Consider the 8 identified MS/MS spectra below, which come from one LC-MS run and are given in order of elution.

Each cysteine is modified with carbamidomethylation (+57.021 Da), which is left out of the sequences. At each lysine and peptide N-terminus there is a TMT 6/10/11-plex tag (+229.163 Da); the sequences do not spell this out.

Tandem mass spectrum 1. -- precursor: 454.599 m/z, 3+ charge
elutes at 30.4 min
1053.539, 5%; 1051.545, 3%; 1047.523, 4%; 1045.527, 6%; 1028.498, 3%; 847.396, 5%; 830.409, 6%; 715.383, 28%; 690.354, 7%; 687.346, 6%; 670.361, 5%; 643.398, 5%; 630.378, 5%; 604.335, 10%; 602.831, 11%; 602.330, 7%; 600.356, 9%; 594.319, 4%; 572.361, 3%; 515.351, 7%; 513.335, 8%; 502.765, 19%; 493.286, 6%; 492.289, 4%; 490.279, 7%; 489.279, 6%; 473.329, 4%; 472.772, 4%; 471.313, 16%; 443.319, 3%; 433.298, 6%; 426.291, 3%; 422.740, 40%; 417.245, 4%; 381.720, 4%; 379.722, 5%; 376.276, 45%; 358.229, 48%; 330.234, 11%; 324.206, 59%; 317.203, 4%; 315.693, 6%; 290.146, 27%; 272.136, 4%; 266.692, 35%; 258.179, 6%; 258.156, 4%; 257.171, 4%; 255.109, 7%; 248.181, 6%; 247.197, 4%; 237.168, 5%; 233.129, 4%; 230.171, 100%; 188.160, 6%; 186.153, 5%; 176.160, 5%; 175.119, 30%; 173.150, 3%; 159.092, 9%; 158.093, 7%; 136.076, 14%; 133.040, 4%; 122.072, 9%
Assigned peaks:
376.28 y_1
266.69 y_2^2
324.21 y_3^2
381.72 y_4^2
358.23 b_1
471.31 b_2
600.36 b_3
715.38 b_4
830.41 b_5
515.35 y_2-17
258.18 y_2-17^2
630.38 y_3-17
315.69 y_3-17^2
330.23 a_1
443.32 a_2
572.36 a_3
230.17 tag ion
Putative peptide: QIEDDRK
Confidence: firm
Theoretical neutral mass: 1360.7716 Da
Bond coverage: 6 of 6
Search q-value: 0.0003
Observed mass: 1360.775 Da
Order not fixed by the main ion series: none

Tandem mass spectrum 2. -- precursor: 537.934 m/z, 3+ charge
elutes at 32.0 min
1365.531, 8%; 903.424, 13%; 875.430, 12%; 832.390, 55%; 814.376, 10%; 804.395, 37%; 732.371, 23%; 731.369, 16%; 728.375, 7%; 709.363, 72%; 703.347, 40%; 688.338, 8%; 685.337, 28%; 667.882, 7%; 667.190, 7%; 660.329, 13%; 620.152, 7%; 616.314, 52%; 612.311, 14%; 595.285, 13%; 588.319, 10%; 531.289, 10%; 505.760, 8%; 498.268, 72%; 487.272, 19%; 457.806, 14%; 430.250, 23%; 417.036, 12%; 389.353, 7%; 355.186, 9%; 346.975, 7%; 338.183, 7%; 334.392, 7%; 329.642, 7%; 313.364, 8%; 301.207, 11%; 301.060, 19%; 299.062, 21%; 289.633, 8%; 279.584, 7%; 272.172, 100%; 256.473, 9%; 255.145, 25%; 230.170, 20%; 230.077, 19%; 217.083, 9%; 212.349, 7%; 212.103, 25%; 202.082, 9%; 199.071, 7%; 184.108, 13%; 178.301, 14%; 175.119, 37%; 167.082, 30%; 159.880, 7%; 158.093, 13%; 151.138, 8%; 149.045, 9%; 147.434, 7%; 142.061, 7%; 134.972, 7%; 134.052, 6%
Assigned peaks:
175.12 y_1
272.17 y_2
498.27 y_4
612.31 y_5
709.36 y_6
355.19 y_6^2
301.21 b_1
430.25 b_2
487.27 b_3
616.31 b_4
703.35 b_5
832.39 b_6
903.42 b_7
158.09 y_1-17
255.15 y_2-17
595.29 y_5-17
685.34 b_5-18
814.38 b_6-18
588.32 a_4
804.40 a_6
875.43 a_7
184.11 internal PN-28
199.07 internal ES-18
212.10 internal PN
217.08 internal ES
230.17 tag ion
Putative peptide: AEGESEAPNPEPR
Confidence: firm
Theoretical neutral mass: 1610.7739 Da
Bond coverage: 11 of 12
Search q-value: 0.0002
Observed mass: 1610.780 Da
Order not fixed by the main ion series: P10-E11

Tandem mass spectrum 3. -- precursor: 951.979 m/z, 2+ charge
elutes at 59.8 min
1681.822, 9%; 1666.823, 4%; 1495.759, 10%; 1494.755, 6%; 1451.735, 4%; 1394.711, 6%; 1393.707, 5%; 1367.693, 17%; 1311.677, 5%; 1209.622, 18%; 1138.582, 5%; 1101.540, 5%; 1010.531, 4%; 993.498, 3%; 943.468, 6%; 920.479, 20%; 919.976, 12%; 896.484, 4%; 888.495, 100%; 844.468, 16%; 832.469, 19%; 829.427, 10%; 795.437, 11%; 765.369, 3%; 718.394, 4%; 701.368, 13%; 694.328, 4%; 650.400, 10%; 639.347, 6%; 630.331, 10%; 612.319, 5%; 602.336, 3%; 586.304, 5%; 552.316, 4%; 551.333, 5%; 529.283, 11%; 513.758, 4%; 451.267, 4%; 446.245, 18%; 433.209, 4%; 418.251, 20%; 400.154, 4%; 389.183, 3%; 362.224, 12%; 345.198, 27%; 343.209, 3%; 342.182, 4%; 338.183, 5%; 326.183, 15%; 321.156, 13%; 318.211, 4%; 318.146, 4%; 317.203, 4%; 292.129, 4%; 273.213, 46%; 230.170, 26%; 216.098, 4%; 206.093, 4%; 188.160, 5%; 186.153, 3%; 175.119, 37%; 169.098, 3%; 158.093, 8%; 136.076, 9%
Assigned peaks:
175.12 y_1
338.18 y_2
451.27 y_3
552.32 y_4
639.35 y_5
795.44 y_7
896.48 y_8
1010.53 y_9
1138.58 y_10
1209.62 y_11
345.20 b_1
446.25 b_2
694.33 b_4
765.37 b_5
158.09 y_1-17
321.16 y_2-17
993.50 y_9-17
1393.71 y_13-64
1494.76 y_14-64
529.28 b_3-64
630.33 b_4-64
701.37 b_5-64
829.43 b_6-64
1101.54 b_9-64
317.20 a_1
418.25 a_2
919.98 p-64^2
943.47 p-17^2
136.08 imm Y
230.17 tag ion
920.48 p-64^2 isotope
1394.71 y_13-64 isotope
1495.76 y_14-64 isotope
Putative peptide: DTM[Oxidation]TAQNTGVSTLYR
Confidence: firm
Theoretical neutral mass: 1901.9356 Da
Bond coverage: 12 of 14
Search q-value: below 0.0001
Observed mass: 1901.943 Da
Order not fixed by the main ion series: M3-T4, G9-V10

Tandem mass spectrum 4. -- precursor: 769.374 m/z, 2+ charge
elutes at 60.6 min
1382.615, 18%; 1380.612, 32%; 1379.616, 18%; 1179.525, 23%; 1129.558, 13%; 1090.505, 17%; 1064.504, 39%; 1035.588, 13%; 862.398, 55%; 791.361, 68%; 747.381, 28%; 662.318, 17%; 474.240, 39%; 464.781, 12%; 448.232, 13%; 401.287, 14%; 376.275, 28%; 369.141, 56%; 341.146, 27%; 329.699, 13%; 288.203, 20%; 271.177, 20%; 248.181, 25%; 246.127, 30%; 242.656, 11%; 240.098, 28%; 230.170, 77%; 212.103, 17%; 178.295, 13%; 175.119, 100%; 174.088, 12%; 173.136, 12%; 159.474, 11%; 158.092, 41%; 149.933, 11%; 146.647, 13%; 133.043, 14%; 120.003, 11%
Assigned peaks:
175.12 y_1
288.20 y_2
448.23 y_3
747.38 y_6
1064.50 y_9
1179.53 y_10
474.24 b_2
662.32 b_4
791.36 b_5
862.40 b_6
1090.51 b_8
158.09 y_1-17
271.18 y_2-17
133.04 imm C(cam)
230.17 tag ion
Putative peptide: EDSTEAVECLR
Confidence: firm
Theoretical neutral mass: 1536.7293 Da
Bond coverage: 8 of 10
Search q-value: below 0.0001
Observed mass: 1536.733 Da
Order not fixed by the main ion series: S3-T4, V7-E8

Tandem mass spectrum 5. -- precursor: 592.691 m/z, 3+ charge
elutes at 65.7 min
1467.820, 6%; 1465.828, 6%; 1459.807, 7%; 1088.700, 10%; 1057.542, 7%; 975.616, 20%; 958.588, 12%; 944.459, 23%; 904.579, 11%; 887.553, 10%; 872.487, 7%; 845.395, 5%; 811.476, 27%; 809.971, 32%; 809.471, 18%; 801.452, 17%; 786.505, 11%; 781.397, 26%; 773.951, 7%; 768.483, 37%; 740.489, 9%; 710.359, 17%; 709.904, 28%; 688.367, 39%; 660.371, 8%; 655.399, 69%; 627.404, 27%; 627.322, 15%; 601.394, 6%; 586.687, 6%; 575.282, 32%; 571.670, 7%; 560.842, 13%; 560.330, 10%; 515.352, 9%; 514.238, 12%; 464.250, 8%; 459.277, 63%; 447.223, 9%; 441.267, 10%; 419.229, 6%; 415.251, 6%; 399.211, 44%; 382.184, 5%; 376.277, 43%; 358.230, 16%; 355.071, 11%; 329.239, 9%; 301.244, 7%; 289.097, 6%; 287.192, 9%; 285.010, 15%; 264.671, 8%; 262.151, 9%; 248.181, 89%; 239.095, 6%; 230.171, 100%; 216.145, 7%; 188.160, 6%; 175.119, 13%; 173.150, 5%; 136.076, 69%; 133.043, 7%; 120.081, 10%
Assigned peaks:
376.28 y_1
904.58 y_6
975.62 y_7
1088.70 y_8
601.39 y_9^2
287.19 b_1
447.22 b_2
575.28 b_3
688.37 b_4
801.45 b_5
872.49 b_6
515.35 y_2-17
786.51 y_5-17
887.55 y_6-17
958.59 y_7-17
419.23 a_2
660.37 a_4
586.69 p-18^3
133.04 imm C(cam)
230.17 tag ion
Putative peptide: GCQLIATGTLRK
Confidence: firm
Theoretical neutral mass: 1775.0493 Da
Bond coverage: 7 of 11
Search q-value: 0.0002
Observed mass: 1775.051 Da
Order not fixed by the main ion series: T7-R11
Likely co-fragmented peptide: QTPVLYAM[Oxidation]LDHSR, charge 3, m/z 592.65; its peaks: y_1 175.12, y_2 262.15, y_3 399.21, b_2 459.28, y_4 514.24, y_5 627.32, b_4 655.40, b_5 768.48, y_7 845.40

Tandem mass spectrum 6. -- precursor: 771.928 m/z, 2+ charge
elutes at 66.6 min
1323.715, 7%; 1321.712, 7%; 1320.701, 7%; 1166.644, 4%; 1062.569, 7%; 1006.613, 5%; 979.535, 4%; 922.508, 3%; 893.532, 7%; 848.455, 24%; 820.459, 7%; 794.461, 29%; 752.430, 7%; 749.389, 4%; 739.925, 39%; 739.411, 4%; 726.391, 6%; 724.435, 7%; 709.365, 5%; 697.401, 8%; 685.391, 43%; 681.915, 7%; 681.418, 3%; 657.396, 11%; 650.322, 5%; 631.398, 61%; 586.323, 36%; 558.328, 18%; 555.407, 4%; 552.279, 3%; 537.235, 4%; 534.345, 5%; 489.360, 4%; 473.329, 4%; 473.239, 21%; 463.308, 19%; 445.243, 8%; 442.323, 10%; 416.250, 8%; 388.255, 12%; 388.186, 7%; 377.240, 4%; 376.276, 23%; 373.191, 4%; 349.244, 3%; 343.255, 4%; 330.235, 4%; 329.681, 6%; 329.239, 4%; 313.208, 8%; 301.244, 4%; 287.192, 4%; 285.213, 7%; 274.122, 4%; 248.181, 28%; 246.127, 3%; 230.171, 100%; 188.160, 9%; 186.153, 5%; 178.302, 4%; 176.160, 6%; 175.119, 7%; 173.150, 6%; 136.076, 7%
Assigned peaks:
376.28 y_1
463.31 y_2
534.35 y_3
631.40 y_4
794.46 y_5
893.53 y_6
1006.61 y_7
1166.64 y_8
537.24 b_2
650.32 b_3
749.39 b_4
473.24 b_2-64
586.32 b_3-64
685.39 b_4-64
848.46 b_5-64
739.93 p-64^2
373.19 internal CLV
136.08 imm Y
230.17 tag ion
Putative peptide: M[Oxidation]CLVYPASK
Confidence: firm
Theoretical neutral mass: 1541.8352 Da
Bond coverage: 8 of 8
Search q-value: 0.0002
Observed mass: 1541.841 Da
Order not fixed by the main ion series: none

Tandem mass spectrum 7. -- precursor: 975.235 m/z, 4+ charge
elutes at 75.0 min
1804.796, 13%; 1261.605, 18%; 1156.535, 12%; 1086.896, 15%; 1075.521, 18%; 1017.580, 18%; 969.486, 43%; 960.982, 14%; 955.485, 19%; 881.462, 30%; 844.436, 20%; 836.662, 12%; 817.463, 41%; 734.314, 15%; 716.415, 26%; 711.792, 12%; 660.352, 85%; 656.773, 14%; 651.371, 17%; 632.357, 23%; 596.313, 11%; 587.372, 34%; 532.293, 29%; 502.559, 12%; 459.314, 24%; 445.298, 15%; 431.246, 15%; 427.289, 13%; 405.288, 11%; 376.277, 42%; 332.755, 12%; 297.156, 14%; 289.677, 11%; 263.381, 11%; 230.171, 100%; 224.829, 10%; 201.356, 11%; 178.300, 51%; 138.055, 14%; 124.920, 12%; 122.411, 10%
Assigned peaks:
376.28 y_1
651.37 y_3
881.46 y_5
431.25 b_2
532.29 b_3
660.35 b_4
844.44 b_6
969.49 b_14^2
1075.52 b_16^2
459.31 y_2-64
587.37 y_3-64
716.42 y_4-64
817.46 y_5-64
1017.58 y_7-64
596.31 y_8-18^2
960.98 b_14-17^2
632.36 a_4
297.16 internal PAQ
230.17 tag ion
Putative peptide: SNTQPSSCSSEVSKPDGAGEGPAQSLTEQM[Oxidation]K
Confidence: good
Theoretical neutral mass: 3896.8977 Da
Bond coverage: 9 of 30
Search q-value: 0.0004
Observed mass: 3896.911 Da
Order not fixed by the main ion series: S1-N2, P5-S6, S7-K14, P15-D16, G17-L26, T27-E28, Q29-M30

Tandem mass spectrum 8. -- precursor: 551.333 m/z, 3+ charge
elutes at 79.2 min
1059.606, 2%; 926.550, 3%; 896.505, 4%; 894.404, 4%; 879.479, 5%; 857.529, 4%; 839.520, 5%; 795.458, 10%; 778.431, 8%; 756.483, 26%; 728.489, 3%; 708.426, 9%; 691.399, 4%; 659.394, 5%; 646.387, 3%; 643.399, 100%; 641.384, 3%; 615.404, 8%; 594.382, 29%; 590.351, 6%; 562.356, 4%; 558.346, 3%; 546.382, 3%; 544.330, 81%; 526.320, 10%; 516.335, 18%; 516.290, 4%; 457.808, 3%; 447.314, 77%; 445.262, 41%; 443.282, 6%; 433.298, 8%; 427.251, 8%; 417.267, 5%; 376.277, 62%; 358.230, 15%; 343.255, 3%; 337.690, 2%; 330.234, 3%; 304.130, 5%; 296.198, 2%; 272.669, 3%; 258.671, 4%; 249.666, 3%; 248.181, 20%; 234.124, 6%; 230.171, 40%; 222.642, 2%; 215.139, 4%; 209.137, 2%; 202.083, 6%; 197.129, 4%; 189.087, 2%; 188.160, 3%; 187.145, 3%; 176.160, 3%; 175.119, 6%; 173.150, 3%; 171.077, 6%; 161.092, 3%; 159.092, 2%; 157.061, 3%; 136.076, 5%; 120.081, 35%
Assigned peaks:
376.28 y_1
447.31 y_2
594.38 y_3
708.43 y_4
795.46 y_5
896.51 y_6
358.23 b_1
445.26 b_2
544.33 b_3
643.40 b_4
756.48 b_5
857.53 b_6
691.40 y_4-17
778.43 y_5-17
879.48 y_6-17
427.25 b_2-18
526.32 b_3-18
839.52 b_6-18
926.55 b_7-18
330.23 a_1
417.27 a_2
516.34 a_3
615.40 a_4
728.49 a_5
161.09 internal TS-28
171.08 internal TS-18
187.15 internal LT-28
189.09 internal TS
197.13 internal LT-18
202.08 internal SN
215.14 internal LT
120.08 imm F
230.17 tag ion
Putative peptide: QSVVLTSNFAK
Confidence: firm
Theoretical neutral mass: 1650.9711 Da
Bond coverage: 10 of 10
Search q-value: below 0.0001
Observed mass: 1650.977 Da
Order not fixed by the main ion series: none

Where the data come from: Biological source: Mus musculus. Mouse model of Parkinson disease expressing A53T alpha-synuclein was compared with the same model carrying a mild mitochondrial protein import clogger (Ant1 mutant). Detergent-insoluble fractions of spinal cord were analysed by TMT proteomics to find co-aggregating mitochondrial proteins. Experimental condition: material: spinal cord, Triton X-100 insoluble fraction; extract: 0.5% Triton X-100 insoluble fraction. Digestion enzyme: trypsin. MS instrument: Orbitrap Fusion Lumos.